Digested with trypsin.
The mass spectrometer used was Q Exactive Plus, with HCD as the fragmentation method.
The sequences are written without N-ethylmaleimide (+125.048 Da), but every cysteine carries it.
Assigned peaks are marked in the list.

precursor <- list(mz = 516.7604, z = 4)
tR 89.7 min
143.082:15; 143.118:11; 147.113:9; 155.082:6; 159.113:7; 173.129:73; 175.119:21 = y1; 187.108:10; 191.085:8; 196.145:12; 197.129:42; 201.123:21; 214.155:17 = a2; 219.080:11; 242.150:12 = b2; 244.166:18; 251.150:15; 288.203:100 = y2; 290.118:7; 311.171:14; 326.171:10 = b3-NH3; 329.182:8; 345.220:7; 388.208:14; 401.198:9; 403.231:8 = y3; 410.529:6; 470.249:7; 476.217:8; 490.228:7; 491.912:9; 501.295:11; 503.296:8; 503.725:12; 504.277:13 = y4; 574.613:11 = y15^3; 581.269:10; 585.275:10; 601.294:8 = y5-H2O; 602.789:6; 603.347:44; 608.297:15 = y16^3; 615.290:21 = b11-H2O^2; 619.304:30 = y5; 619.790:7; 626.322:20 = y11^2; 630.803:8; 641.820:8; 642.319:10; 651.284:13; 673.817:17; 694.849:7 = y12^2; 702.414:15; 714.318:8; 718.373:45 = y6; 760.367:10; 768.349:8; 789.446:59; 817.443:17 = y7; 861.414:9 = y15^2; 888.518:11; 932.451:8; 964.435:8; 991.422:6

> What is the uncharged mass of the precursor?
2063.012 Da, from (m/z − 1.00728) × 4.

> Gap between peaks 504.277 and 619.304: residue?
A residue mass of 115.027, that of aspartate (D), matches the observed gap of 115.027.

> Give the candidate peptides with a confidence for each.
QITSVM[+15.9949]HPEAHVVDTDIR (confidence 99%)

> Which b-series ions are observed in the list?
b2.